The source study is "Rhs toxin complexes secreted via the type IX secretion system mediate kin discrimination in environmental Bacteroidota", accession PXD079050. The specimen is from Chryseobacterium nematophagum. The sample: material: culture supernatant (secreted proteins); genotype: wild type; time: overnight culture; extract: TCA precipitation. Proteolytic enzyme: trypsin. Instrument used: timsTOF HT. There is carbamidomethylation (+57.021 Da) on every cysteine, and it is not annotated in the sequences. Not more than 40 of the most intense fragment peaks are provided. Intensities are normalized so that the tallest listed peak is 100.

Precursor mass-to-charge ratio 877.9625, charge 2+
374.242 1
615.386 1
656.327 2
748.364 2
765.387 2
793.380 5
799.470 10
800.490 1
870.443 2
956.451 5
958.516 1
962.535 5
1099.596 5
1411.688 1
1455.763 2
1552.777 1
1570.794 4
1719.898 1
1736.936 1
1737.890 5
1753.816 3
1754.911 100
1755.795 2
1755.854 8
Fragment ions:
y3	374.242
y5	615.386
b6	656.327
b13²⁺	748.364
b7	793.380
y7	799.470
b8	956.451
y8	962.535
y9	1099.596
y12	1455.763
y13-H2O	1552.777
y13	1570.794
precursor	1754.911
Candidates: {"ALDENLHYPSLQNLK": 0.99}
Chemical formula: C78H123N21O25
Intensity explained: 84%
Backbone bonds with an ion: 8 of 14